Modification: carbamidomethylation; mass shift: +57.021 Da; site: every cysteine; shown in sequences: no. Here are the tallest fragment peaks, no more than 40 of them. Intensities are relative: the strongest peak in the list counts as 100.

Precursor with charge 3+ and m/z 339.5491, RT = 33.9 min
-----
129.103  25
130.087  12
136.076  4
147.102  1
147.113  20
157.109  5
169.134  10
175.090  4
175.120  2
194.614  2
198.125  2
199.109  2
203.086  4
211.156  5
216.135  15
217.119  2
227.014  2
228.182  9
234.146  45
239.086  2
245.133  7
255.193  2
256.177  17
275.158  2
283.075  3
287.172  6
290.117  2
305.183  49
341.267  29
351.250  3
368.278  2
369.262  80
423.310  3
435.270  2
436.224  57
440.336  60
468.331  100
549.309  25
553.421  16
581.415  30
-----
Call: RVLVLMASK - very high, 99%
Mods: none
Elemental formula: C45H85N13O11S
Calculated mass: 1015.6212 Da
Precursor mass error: +4.2 ppm
Intensity explained: 93%
Species: Homo sapiens
Observed mass: 1015.625 Da
Order not fixed by the main ion series: R1-V2
Matched peaks:
129.103  y1-18
130.087  y1-17
147.113  y1
175.090  int. MA-28
203.086  int. MA
216.135  y2-18
217.119  y2-17
228.182  a2
234.146  y2
245.133  int. LM
256.177  b2
275.158  y5(2+)
287.172  y3-18
290.117  int. MAS
305.183  y3
341.267  a3
351.250  b3-18
369.262  b3
436.224  y4
440.336  a4
468.331  b4
549.309  y5
553.421  a5
581.415  b5

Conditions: Biological source: Homo sapiens. Proteolysis was carried out with trypsin. Fragmentation mode: HCD.